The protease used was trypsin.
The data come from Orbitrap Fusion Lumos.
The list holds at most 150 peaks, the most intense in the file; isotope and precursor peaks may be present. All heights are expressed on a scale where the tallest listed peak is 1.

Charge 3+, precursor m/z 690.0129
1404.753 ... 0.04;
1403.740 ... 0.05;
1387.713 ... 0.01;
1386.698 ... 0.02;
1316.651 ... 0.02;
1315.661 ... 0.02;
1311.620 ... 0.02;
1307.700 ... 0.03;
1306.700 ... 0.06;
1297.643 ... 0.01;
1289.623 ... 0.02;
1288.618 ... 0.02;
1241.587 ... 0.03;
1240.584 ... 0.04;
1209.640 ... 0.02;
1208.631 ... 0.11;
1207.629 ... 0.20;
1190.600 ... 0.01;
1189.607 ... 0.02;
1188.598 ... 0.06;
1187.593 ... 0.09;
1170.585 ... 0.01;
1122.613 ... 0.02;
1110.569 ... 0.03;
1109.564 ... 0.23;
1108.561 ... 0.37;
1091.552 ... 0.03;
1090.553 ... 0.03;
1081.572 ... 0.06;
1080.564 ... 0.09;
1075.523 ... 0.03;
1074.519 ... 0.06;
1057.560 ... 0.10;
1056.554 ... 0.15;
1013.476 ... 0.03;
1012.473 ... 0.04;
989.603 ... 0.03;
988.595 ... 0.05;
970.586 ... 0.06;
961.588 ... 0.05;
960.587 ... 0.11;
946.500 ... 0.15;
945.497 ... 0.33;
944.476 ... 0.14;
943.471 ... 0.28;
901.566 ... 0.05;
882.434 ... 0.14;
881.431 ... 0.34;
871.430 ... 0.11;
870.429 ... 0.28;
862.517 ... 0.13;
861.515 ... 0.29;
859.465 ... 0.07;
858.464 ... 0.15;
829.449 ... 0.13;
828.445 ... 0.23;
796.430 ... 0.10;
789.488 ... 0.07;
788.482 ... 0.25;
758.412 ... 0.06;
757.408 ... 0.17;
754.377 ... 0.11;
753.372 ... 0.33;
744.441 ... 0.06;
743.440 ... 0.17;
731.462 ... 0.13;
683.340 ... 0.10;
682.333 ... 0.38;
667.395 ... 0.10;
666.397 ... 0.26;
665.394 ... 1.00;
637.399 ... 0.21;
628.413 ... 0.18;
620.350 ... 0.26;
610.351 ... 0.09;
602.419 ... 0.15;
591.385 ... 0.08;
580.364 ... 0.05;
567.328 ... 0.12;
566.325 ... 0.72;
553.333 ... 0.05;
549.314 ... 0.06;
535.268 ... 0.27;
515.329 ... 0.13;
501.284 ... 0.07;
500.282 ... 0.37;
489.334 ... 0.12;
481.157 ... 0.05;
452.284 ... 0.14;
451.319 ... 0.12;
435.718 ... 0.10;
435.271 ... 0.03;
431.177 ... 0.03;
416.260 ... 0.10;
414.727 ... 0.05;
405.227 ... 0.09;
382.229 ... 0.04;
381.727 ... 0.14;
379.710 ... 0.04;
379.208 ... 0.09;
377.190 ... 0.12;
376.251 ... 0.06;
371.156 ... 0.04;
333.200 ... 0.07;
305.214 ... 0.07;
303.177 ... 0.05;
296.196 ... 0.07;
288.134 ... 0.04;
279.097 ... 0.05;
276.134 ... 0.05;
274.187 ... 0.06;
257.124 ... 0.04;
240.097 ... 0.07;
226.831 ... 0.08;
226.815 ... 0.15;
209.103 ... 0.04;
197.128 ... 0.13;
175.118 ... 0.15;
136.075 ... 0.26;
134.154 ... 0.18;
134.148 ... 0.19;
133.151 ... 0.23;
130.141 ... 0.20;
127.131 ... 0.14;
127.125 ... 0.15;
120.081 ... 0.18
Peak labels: 175.118 y1 +R, 435.271 y3 +FL, 549.314 y4 +N, 620.350 y5 +A, 757.408 y6 +H, 379.208 y6^2, 828.445 y7 +A, 414.727 y7^2, 943.471 y8 +D, 1056.554 y9 +L, 1187.593 y10 +M, 1315.661 y11 +Q, 1386.698 y12 +A, 535.268 b2 +(+304.21)-S(+27.99)D, 682.333 b3 +F, 753.372 b4 +A, 881.431 b5 +Q, 1012.473 b6 +M, 1240.584 b8 +LD, 1311.620 b9 +A, 1297.643 y11-H2O, 120.081 F immonium, 305.214 intact tag, 127.125 tag reporter, 127.131 tag reporter, 130.141 tag reporter, 133.151 tag reporter, 134.148 tag reporter, 134.154 tag reporter, 379.710 y6^2 iso1, 683.340 b3 iso1, 754.377 b4 iso1, 758.412 y6 iso1, 829.449 y7 iso1, 882.434 b5 iso1, 944.476 y8 iso1, 1013.476 b6 iso1, 1057.560 y9 iso1, 1188.598 y10 iso1, 1189.607 y10 iso2, 1190.600 y10 iso3, 1241.587 b8 iso1
What it could be:
  (+304.21)-S(+27.99)DFAQMLDAHANFLR (high, 90%)
Modifications: a TMTpro tag on the N-terminus and formylation on S1
Calculated monoisotopic mass: 2067.0169 Da
Bonds covered: 12 of 14
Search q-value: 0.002
Order taken from the database: S1-D2, F13-L14